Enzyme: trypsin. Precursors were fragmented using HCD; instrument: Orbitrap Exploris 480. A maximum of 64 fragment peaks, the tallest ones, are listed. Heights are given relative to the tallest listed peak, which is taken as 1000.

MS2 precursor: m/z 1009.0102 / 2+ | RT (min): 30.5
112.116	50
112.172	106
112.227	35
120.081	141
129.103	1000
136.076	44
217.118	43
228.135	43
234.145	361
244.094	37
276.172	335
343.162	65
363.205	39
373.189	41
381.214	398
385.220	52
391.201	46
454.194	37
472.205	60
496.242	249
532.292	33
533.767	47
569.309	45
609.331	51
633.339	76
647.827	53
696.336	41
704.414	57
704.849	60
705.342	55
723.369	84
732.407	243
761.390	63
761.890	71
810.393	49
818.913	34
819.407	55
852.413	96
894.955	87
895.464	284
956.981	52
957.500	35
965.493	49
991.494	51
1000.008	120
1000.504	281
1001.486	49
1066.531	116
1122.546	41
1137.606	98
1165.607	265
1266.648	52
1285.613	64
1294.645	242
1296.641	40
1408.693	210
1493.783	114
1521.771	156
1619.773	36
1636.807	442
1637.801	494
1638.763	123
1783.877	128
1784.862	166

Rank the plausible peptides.
  IDRFTVYNGVENIDFKS	99%

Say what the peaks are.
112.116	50 none
112.172	106 none
112.227	35 none
120.081	141 imm. F
129.103	1000 none
136.076	44 imm. Y
217.118	43 y2-NH3
228.135	43 NI internal
234.145	361 y2
244.094	37 EN internal
276.172	335 FK internal
343.162	65 VEN internal
363.205	39 y3-H2O
373.189	41 none
381.214	398 y3
385.220	52 b3
391.201	46 DFK internal
454.194	37 none
472.205	60 ENID internal
496.242	249 y4
532.292	33 b4
533.767	47 b9^2
569.309	45 none
609.331	51 y5
633.339	76 b5
647.827	53 b11^2
696.336	41 b12-NH3^2
704.414	57 a6
704.849	60 b12^2
705.342	55 none
723.369	84 y6
732.407	243 b6
761.390	63 b13^2
761.890	71 b13^2+i
810.393	49 b14-NH3^2
818.913	34 b14^2
819.407	55 b14^2+i
852.413	96 y7
894.955	87 y15^2
895.464	284 b7
956.981	52 none
957.500	35 none
965.493	49 none
991.494	51 b8-H2O
1000.008	120 parent-H2O^2
1000.504	281 parent-NH3^2
1001.486	49 none
1066.531	116 b9
1122.546	41 y10
1137.606	98 a10
1165.607	265 b10
1266.648	52 a11
1285.613	64 y11
1294.645	242 b11
1296.641	40 none
1408.693	210 b12
1493.783	114 a13
1521.771	156 b13
1619.773	36 b14-NH3
1636.807	442 b14
1637.801	494 b14+i
1638.763	123 none
1783.877	128 b15
1784.862	166 none

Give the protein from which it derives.
TonB-dependent receptor protein:Formate dehydrogenase, subunit FdhD (MMP1233, Q6LXW3, Methanococcus maripaludis), residues 225 to 241.

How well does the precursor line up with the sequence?
Against the calculated m/z of 1009.0049, the error is +5.2 ppm.